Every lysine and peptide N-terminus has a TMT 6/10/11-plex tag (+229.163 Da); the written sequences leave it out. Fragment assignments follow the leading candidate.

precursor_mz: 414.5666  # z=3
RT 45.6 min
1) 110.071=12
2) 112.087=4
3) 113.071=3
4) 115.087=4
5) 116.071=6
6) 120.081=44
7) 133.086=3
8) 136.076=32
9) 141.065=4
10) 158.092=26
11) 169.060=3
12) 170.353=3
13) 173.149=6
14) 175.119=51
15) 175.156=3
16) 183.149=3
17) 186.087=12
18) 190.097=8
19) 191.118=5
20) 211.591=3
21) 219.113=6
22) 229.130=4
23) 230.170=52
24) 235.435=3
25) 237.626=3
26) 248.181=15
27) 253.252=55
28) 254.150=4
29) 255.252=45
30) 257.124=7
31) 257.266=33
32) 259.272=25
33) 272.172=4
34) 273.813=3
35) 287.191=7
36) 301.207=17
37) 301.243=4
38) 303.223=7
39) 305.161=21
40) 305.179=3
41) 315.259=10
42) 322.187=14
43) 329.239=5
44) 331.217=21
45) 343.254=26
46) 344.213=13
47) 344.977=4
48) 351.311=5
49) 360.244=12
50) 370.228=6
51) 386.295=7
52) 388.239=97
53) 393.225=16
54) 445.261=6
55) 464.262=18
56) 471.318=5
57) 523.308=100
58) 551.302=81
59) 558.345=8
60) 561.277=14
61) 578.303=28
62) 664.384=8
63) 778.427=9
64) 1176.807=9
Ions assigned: 112.087 imm R-17, 120.081 imm F, 136.076 imm Y, 158.092 y1-17, 175.119 y1, 186.087 internal-NA, 191.118 internal-AF-28, 219.113 internal-AF, 230.170 whole tag, 257.124 internal-NAA, 303.223 a1, 305.161 y2-17, 322.187 y2, 331.217 b1, 360.244 a2, 370.228 b2-18, 388.239 b2, 393.225 y3, 464.262 y4, 523.308 a3, 551.302 b3, 561.277 y5-17, 578.303 y5, 664.384 b4, 778.427 b5
Top hit: TGYINAAFR
Confidence in the match: high
Modifications: only the fixed ones
Elemental formula: C54[13C]4H89N14[15N]O15
Precursor error: +1.0 ppm
Explained intensity: 64%
Bond coverage: 8 of 8
Observed mass: 1240.678 Da

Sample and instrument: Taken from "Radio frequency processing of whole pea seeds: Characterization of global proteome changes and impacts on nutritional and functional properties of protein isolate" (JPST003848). The sample material stems from Lathyrus oleraceus subsp. oleraceus. Conditions of this sample: material: seed protein isolate. The proteins underwent trypsin digestion. The instrument was Q Exactive.